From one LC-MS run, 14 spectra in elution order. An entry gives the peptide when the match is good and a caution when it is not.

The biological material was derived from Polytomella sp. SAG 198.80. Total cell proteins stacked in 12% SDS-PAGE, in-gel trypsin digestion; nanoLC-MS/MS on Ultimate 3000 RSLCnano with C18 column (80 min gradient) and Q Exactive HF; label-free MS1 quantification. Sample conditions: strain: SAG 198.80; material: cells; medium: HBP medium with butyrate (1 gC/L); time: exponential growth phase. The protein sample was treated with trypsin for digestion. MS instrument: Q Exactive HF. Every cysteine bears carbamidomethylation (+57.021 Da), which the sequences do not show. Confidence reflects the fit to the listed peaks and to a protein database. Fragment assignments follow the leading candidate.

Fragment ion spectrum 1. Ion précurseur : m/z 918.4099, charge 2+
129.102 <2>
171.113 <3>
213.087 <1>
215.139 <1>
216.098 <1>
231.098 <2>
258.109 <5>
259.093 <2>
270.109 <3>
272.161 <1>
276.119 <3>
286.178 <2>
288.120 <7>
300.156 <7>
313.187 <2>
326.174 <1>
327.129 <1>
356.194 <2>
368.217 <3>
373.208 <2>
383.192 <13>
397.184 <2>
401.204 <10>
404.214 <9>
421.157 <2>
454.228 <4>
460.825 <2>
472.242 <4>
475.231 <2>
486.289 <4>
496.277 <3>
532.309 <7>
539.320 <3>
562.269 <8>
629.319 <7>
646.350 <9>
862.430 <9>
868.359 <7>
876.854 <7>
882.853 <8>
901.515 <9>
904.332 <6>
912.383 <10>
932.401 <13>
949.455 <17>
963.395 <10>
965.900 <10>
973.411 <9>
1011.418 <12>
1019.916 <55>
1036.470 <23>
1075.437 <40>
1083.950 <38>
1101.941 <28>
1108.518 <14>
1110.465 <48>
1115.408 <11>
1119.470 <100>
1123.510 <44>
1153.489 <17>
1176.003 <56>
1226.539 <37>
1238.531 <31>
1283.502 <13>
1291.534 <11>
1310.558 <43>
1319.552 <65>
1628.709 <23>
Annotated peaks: nothing assigned
Possible sequences: no reliable match

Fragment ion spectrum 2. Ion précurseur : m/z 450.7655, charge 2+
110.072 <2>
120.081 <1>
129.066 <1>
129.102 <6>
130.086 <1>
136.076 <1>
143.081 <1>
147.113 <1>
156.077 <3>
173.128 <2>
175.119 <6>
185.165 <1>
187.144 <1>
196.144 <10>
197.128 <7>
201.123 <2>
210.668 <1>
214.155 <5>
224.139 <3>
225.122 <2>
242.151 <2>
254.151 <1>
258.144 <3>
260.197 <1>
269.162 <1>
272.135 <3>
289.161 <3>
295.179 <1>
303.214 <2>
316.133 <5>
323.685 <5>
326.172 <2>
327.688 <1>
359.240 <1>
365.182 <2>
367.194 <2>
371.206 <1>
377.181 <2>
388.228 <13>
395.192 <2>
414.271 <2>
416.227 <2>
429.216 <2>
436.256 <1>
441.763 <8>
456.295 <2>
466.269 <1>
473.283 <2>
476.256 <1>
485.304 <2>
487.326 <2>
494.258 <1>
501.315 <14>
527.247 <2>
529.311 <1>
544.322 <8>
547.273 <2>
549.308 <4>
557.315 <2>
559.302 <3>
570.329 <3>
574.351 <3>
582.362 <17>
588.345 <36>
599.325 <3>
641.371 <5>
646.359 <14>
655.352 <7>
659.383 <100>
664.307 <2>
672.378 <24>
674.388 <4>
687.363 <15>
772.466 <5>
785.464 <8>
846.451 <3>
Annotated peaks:
| m/z | ion |
|---|---|
| 147.113 | y1 |
| 588.345 | y5 |
| 659.383 | y6 |
| 772.466 | y7 |
| 242.151 | b2 |
| 655.352 | b6 |
| 129.102 | y1-H2O |
| 130.086 | y1-NH3 |
| 456.295 | y4-NH3 |
| 641.371 | y6-H2O |
| 224.139 | b2-H2O |
| 225.122 | b2-NH3 |
| 295.179 | b3-H2O |
| 214.155 | a2 |
| 441.763 | precursor-H2O 2+ |
| 272.135 | internal DR |
Possible sequences:
- QLADRAVK [0.85]
- something else [0.15]

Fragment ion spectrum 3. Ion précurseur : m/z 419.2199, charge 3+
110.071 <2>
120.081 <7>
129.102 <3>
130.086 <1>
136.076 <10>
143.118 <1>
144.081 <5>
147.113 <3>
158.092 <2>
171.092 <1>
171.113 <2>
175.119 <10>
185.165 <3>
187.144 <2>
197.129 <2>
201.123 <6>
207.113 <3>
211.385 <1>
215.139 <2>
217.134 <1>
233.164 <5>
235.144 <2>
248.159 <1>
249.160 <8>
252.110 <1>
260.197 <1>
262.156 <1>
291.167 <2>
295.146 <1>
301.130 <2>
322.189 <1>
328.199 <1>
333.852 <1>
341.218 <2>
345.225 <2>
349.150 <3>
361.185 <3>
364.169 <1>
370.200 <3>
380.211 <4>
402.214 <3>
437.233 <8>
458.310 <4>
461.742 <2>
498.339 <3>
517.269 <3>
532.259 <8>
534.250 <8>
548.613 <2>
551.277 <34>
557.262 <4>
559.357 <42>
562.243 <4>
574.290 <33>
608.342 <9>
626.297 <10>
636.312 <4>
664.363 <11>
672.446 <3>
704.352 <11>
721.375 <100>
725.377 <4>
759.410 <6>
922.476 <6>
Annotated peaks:
| m/z | ion |
|---|---|
| 147.113 | y1 |
| 248.159 | y2 |
| 759.410 | y6 |
| 380.211 | y6 2+ |
| 922.476 | y7 |
| 461.742 | y7 2+ |
| 129.102 | y1-H2O |
| 130.086 | y1-NH3 |
| 207.113 | a2 |
| 110.071 | imm. H |
| 120.081 | imm. F |
| 136.076 | imm. Y |
Possible sequences:
- AYVYHNFLTK [0.60]
- something else [0.40]

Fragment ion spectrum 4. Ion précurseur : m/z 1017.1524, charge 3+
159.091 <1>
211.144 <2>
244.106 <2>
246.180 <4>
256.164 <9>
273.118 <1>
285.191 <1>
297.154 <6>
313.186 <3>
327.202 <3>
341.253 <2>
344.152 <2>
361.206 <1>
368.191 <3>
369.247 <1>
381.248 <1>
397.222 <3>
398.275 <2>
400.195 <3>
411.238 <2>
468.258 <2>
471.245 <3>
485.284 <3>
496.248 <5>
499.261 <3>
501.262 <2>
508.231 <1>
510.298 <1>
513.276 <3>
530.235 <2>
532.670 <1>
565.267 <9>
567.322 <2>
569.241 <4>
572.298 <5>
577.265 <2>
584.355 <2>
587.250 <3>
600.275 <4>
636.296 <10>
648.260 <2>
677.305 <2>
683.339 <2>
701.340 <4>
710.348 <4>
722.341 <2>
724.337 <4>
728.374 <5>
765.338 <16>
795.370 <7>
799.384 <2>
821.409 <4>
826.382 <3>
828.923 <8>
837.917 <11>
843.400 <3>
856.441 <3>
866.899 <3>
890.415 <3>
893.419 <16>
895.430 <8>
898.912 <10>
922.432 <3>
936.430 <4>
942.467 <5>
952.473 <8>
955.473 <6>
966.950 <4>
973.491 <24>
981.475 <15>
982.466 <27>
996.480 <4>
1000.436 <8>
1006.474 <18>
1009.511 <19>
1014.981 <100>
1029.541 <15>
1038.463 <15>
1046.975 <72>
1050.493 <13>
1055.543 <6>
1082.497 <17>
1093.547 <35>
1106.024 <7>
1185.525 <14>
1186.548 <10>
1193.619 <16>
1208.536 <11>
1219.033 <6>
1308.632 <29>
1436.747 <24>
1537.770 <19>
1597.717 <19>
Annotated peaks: nothing assigned
Possible sequences: unidentified

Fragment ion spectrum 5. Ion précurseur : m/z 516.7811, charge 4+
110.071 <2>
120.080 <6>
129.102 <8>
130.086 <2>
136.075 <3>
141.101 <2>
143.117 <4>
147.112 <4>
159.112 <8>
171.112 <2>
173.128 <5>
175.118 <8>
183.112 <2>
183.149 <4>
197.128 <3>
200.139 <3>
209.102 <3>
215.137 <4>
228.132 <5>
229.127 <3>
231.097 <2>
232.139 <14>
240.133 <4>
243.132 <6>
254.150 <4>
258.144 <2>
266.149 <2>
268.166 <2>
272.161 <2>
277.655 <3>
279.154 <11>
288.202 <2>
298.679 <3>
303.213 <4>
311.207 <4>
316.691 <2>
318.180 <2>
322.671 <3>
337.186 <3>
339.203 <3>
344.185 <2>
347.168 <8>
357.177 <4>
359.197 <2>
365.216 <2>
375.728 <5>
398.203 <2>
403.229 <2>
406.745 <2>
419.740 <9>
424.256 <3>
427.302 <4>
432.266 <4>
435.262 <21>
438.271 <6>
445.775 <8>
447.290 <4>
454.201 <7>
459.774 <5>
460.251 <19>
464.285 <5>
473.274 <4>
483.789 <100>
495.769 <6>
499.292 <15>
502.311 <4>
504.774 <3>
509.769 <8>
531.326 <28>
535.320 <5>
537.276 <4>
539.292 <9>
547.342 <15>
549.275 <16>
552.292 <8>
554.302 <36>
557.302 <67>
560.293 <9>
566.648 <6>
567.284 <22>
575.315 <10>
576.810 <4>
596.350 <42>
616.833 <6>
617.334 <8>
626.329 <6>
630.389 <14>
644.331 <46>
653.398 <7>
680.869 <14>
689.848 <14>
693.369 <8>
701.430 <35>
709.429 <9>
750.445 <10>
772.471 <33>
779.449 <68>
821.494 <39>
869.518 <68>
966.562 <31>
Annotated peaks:
| m/z | ion |
|---|---|
| 175.118 | y1 |
| 232.139 | y2 |
| 347.168 | y3 |
| 460.251 | y4 |
| 557.302 | y5 |
| 279.154 | y5 2+ |
| 644.331 | y6 |
| 322.671 | y6 2+ |
| 209.102 | b2 |
| 693.369 | b6 |
| 575.315 | b10 2+ |
| 539.292 | y5-H2O |
| 626.329 | y6-H2O |
| 509.769 | b9-H2O 2+ |
| 616.833 | b11-H2O 2+ |
| 240.133 | internal AVS-H2O |
| 254.150 | internal TAV-H2O |
| 258.144 | internal AVS |
| 272.161 | internal TAV |
| 110.071 | imm. H |
| 617.334 | b11-H2O 2+ isotope |
Possible sequences:
- AHNKLELTELTAVSPLDGR [0.99]

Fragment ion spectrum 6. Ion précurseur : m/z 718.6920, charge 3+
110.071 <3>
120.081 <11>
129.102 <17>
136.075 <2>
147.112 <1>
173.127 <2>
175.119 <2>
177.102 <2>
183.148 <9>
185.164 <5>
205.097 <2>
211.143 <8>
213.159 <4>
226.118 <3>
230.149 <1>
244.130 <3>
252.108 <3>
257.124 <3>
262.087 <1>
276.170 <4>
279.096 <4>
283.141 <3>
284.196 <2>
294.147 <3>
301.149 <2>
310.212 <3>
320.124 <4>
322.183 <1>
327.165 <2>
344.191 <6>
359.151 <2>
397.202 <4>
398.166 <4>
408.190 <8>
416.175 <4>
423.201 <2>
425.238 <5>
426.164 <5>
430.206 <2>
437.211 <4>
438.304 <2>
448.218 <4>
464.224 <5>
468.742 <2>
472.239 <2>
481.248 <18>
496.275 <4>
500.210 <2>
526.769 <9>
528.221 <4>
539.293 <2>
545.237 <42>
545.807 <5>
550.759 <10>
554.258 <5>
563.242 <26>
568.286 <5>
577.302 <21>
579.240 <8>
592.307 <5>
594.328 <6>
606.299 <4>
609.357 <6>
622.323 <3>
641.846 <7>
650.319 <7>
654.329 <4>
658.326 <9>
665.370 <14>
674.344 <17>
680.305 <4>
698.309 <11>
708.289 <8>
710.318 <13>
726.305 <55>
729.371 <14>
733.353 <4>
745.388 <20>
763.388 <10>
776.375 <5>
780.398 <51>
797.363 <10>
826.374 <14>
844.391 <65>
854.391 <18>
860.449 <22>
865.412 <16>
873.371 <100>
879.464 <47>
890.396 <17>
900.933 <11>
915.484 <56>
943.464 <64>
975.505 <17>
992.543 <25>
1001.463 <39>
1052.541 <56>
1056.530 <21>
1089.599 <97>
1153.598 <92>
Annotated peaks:
| m/z | ion |
|---|---|
| 147.112 | y1 |
| 294.147 | y2 |
| 408.190 | y3 |
| 658.326 | y5 |
| 729.371 | y6 |
| 844.391 | y7 |
| 943.464 | y8 |
| 472.239 | y8 2+ |
| 1056.530 | y9 |
| 1153.598 | y10 |
| 577.302 | y10 2+ |
| 975.505 | y16 2+ |
| 205.097 | b2 |
| 320.124 | b3 |
| 448.218 | b4 |
| 563.242 | b5 |
| 726.305 | b6 |
| 873.371 | b7 |
| 1001.463 | b8 |
| 606.299 | b10 2+ |
| 129.102 | y1-H2O |
| 230.149 | y2-CH4SO |
| 344.191 | y3-CH4SO |
| 481.248 | y4-CH4SO |
| 528.221 | y4-NH3 |
| 665.370 | y6-CH4SO |
| 780.398 | y7-CH4SO |
| 826.374 | y7-H2O |
| 879.464 | y8-CH4SO |
| 992.543 | y9-CH4SO |
| 1089.599 | y10-CH4SO |
| 430.206 | b4-H2O |
| 545.237 | b5-H2O |
| 708.289 | b6-H2O |
| 177.102 | a2 |
| 698.309 | a6 |
| 183.148 | internal PL-CO |
| 185.164 | internal LV-CO |
| 211.143 | internal PL |
| 213.159 | internal LV |
| 244.130 | internal DK |
| 252.108 | internal HN |
| 276.170 | internal FK |
| 279.096 | internal DY |
| 301.149 | internal GDK |
| 310.212 | internal PLV |
| 322.183 | internal AIH |
| 416.175 | internal GDKD |
| 425.238 | internal PLVD |
| 426.164 | internal DYF |
| 437.211 | internal DAIH |
| 438.304 | internal KPLV |
| 496.275 | internal PLVDA |
| 554.258 | internal KDYF |
| 609.357 | internal PLVDAI |
| 110.071 | imm. H |
| 120.081 | imm. F |
| 136.075 | imm. Y |
Possible sequences:
- FGDKDYFKPLVDAIHNM[Oxidation]K [0.99]

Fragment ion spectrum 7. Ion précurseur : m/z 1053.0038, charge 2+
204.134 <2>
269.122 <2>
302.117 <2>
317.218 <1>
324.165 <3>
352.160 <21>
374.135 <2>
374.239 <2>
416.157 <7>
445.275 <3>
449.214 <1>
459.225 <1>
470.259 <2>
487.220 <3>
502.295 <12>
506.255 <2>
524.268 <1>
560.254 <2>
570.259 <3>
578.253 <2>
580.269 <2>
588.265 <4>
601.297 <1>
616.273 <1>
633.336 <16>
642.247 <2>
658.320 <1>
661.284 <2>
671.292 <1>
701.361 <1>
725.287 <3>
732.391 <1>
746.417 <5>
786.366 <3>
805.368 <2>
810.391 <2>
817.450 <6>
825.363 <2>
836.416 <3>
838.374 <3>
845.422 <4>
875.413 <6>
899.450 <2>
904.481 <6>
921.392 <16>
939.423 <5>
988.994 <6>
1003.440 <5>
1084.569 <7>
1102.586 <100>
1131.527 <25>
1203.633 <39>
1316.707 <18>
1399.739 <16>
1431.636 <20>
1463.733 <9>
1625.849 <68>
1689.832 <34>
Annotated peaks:
| m/z | ion |
|---|---|
| 204.134 | y2 |
| 317.218 | y3 |
| 374.239 | y4 |
| 445.275 | y5 |
| 502.295 | y6 |
| 633.336 | y7 |
| 746.417 | y8 |
| 817.450 | y9 |
| 904.481 | y10 |
| 1102.586 | y12 |
| 1203.633 | y13 |
| 1316.707 | y14 |
| 1463.733 | y15 |
| 732.391 | y15 2+ |
| 1689.832 | y17 |
| 845.422 | y17 2+ |
| 269.122 | b4 |
| 416.157 | b5 |
| 642.247 | b7 |
| 1003.440 | b10 |
| 1084.569 | y12-H2O |
| 1625.849 | y17-CH4SO |
| 836.416 | y17-H2O 2+ |
| 352.160 | b5-CH4SO |
| 449.214 | b6-CH4SO |
| 578.253 | b7-CH4SO |
| 725.287 | b8-CH4SO |
| 838.374 | b9-CH4SO |
| 939.423 | b10-CH4SO |
| 302.117 | internal PGM[Oxidation] |
| 374.135 | internal M[Oxidation]PE |
| 459.225 | internal M[Oxidation]LTP |
| 470.259 | internal PTSAI |
| 487.220 | internal PEM[Oxidation]L |
| 588.265 | internal PEM[Oxidation]LT |
| 601.297 | internal PTSAIM |
Possible sequences:
- GGPGM[Oxidation]PEM[Oxidation]LTPTSAIMGAGLGK [0.99]

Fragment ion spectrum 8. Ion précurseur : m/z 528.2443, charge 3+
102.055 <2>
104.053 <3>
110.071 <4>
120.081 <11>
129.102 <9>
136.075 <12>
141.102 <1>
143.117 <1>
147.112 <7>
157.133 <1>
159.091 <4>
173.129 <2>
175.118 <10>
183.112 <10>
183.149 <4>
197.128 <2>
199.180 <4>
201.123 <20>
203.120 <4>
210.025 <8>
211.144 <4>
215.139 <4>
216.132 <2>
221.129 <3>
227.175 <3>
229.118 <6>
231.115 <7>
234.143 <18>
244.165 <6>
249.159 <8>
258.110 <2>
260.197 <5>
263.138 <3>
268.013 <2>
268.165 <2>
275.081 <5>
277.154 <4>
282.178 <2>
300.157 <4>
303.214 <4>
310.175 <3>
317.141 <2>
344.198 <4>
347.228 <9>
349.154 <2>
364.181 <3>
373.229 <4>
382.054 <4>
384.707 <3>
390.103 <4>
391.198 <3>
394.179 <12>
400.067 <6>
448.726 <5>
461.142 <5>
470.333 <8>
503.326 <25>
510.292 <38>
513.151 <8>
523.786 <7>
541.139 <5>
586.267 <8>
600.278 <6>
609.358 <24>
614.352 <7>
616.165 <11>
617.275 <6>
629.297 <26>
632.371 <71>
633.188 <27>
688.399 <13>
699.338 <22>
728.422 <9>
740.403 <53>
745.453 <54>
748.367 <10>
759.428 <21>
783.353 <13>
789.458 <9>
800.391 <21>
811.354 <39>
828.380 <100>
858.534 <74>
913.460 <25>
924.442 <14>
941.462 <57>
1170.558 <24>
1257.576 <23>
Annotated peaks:
| m/z | ion |
|---|---|
| 147.112 | y1 |
| 234.143 | y2 |
| 347.228 | y3 |
| 510.292 | y4 |
| 609.358 | y5 |
| 740.403 | y6 |
| 275.081 | b2 |
| 390.103 | b3 |
| 461.142 | b4 |
| 633.188 | b6 |
| 129.102 | y1-H2O |
| 216.132 | y2-H2O |
| 616.165 | b6-NH3 |
| 104.053 | imm. M |
| 136.075 | imm. Y |
Possible sequences:
- NCDADGPLMVYISK [0.99]

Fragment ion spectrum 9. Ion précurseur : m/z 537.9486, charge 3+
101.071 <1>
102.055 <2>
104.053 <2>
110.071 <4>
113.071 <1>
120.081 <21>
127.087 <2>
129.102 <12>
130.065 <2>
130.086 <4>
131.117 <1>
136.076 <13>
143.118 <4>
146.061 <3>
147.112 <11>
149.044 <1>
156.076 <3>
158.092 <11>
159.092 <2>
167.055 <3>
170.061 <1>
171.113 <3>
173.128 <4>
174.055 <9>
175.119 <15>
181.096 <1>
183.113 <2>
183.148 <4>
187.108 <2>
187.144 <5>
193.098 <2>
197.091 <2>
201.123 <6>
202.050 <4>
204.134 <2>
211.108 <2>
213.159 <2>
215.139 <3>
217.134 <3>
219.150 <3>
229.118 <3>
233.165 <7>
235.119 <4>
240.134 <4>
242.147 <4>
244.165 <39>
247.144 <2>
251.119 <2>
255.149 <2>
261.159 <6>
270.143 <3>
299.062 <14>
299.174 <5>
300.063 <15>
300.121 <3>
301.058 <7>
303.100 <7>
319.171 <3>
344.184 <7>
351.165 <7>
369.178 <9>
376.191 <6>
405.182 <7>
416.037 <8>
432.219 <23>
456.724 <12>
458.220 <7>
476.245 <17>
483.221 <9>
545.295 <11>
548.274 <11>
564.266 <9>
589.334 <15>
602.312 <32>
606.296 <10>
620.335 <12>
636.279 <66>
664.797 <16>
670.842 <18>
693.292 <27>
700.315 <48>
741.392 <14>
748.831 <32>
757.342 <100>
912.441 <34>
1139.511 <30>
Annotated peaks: nothing assigned
Possible sequences: none found

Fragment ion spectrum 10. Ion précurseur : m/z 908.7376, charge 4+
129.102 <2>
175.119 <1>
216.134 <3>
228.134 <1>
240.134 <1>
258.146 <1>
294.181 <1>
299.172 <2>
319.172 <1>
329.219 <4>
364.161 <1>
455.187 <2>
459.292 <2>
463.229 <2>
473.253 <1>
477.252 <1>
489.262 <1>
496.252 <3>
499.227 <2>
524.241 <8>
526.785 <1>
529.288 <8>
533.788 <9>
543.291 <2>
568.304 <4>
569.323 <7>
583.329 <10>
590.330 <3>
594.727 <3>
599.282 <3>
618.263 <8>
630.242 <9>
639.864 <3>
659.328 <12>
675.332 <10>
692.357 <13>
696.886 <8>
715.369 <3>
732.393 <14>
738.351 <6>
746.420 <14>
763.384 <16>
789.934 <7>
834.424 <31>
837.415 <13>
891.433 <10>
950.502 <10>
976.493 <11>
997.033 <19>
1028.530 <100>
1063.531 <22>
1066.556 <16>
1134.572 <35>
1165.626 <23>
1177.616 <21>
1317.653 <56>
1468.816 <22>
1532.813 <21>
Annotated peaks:
| m/z | ion |
|---|---|
| 459.292 | y4 |
| 590.330 | y5 |
| 746.420 | y7 |
| 1532.813 | y14 |
| 1028.530 | y19 2+ |
| 1177.616 | y22 2+ |
| 216.134 | b2 |
| 329.219 | b3 |
| 1066.556 | b9 |
| 533.788 | b9 2+ |
| 1165.626 | b10 |
| 583.329 | b10 2+ |
| 639.864 | b11 2+ |
| 696.886 | b12 2+ |
| 732.393 | b13 2+ |
| 129.102 | y1-H2O |
| 258.146 | y2-NH3 |
| 1468.816 | y14-CH4SO |
| 228.134 | internal QV |
| 299.172 | internal INA |
| 364.161 | internal PEH |
| 463.229 | internal PEHV |
| 738.351 | internal PEHVFQ |
Possible sequences:
- SKIPEHVFQVINALPTSTHPM[Oxidation]TQLSIGVMALQK [0.90]

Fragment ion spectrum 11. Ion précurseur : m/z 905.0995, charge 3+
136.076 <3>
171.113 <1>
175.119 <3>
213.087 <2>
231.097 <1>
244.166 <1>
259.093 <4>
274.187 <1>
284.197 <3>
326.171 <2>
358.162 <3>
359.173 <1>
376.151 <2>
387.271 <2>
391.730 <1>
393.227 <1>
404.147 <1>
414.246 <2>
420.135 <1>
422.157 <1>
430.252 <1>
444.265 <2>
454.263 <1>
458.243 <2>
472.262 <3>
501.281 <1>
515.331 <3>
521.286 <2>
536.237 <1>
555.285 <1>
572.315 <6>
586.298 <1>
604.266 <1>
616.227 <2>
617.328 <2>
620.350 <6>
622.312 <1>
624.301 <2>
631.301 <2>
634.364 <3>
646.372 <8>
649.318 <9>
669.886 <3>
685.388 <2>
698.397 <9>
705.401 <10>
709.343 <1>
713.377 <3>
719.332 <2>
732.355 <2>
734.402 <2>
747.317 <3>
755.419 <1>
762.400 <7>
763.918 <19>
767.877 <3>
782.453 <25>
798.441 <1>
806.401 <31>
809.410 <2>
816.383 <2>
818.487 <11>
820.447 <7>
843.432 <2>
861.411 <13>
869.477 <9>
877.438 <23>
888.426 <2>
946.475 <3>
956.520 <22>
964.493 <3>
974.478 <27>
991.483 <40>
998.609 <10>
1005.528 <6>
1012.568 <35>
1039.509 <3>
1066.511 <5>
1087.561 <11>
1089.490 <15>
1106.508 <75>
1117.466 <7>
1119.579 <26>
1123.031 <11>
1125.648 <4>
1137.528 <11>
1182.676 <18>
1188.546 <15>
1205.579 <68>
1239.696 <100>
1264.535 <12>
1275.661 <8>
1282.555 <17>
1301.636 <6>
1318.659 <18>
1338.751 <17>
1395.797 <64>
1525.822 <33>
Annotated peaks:
| m/z | ion |
|---|---|
| 175.119 | y1 |
| 274.187 | y2 |
| 387.271 | y3 |
| 515.331 | y4 |
| 646.372 | y5 |
| 806.401 | y6 |
| 877.438 | y7 |
| 991.483 | y8 |
| 1106.508 | y9 |
| 1205.579 | y10 |
| 1318.659 | y11 |
| 259.093 | b2 |
| 422.157 | b3 |
| 747.317 | b6 |
| 1282.555 | b10 |
| 1089.490 | y9-NH3 |
| 1188.546 | y10-NH3 |
| 1301.636 | y11-NH3 |
| 404.147 | b3-H2O |
| 616.227 | b5-H2O |
| 1264.535 | b10-H2O |
| 231.097 | a2 |
| 326.171 | internal PDI |
| 358.162 | internal DEL |
| 376.151 | internal YPD |
| 420.135 | internal CMQ |
| 454.263 | internal PDIK |
| 472.262 | internal MQLV |
| 536.237 | internal KYDE |
| 617.328 | internal PDIKY |
| 732.355 | internal PDIKYD |
| 136.076 | imm. Y |
Possible sequences:
- EEYPDIKYDELIVDNACMQLVR [0.99]

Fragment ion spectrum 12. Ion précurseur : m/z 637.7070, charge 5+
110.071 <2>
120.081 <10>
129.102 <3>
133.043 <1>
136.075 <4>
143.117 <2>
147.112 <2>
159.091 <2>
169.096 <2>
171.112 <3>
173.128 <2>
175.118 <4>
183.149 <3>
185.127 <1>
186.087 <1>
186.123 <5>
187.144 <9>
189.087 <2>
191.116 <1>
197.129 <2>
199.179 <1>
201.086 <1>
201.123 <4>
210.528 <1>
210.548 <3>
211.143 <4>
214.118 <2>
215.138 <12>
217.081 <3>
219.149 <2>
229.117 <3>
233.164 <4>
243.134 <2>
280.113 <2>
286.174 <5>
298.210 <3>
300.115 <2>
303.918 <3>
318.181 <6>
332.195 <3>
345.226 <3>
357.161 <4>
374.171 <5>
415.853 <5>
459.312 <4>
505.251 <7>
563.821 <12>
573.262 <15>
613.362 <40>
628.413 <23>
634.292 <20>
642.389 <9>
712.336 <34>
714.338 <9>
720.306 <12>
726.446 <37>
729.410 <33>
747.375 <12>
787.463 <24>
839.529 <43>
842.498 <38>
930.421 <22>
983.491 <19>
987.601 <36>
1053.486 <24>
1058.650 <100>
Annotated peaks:
| m/z | ion |
|---|---|
| 175.118 | y1 |
| 505.251 | y4 |
| 634.292 | y5 |
| 747.375 | y6 |
| 217.081 | b2 |
| 300.115 | b3-H2O |
| 720.306 | b6-H2O |
| 189.087 | a2 |
| 110.071 | imm. H |
| 120.081 | imm. F |
| 133.043 | imm. C(cam) |
| 159.091 | imm. W |
Possible sequences:
- TDTLCFIEVFVHKDDCSKELLEWGSR [0.60]
- something else [0.40]

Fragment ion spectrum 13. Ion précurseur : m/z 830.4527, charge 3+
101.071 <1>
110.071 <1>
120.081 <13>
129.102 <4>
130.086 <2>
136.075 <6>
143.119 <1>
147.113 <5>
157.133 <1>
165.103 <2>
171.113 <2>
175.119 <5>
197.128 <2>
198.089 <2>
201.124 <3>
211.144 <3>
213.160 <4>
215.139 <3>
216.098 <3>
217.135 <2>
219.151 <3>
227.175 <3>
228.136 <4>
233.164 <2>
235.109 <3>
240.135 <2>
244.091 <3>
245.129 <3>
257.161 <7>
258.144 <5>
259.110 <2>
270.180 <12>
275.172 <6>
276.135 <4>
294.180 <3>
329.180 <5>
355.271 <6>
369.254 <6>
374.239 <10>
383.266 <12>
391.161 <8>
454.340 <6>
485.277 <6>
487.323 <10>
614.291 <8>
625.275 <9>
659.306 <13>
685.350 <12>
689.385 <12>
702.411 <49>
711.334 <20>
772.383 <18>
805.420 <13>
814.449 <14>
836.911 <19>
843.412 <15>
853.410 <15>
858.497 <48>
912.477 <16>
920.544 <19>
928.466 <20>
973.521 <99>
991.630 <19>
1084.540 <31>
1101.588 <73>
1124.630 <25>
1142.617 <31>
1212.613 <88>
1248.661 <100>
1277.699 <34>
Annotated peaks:
| m/z | ion |
|---|---|
| 147.113 | y1 |
| 275.172 | y2 |
| 374.239 | y3 |
| 487.323 | y4 |
| 702.411 | y6 |
| 858.497 | y8 |
| 973.521 | y9 |
| 1101.588 | y10 |
| 1248.661 | y11 |
| 270.180 | b3 |
| 383.266 | b4 |
| 814.449 | b9 |
| 1142.617 | b13 |
| 130.086 | y1-NH3 |
| 257.161 | y2-H2O |
| 258.144 | y2-NH3 |
| 1124.630 | b13-H2O |
| 129.102 | a2 |
| 355.271 | a4 |
| 143.119 | internal GI-CO |
| 171.113 | internal GI |
| 197.128 | internal LT-H2O |
| 198.089 | internal TN-H2O |
| 201.124 | internal TV |
| 213.160 | internal LV |
| 215.139 | internal LT |
| 216.098 | internal TN |
| 227.175 | internal IL |
| 228.136 | internal NL |
| 244.091 | internal QD |
| 276.135 | internal FQ |
| 329.180 | internal TNL |
| 391.161 | internal FQD |
| 101.071 | imm. Q |
| 120.081 | imm. F |
Possible sequences:
- VGILVGSGMGGLTVFQDGVTNLVQK [0.99]

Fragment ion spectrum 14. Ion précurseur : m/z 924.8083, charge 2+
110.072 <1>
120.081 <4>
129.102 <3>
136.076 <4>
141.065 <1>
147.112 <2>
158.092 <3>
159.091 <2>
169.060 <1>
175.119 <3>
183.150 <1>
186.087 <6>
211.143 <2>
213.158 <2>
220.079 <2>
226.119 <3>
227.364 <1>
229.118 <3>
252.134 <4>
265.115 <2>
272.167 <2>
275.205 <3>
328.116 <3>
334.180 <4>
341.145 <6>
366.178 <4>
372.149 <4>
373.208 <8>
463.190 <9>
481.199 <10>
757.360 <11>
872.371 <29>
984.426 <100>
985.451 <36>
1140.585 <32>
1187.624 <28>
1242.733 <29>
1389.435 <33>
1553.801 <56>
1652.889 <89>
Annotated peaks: nothing assigned
Possible sequences: no reliable match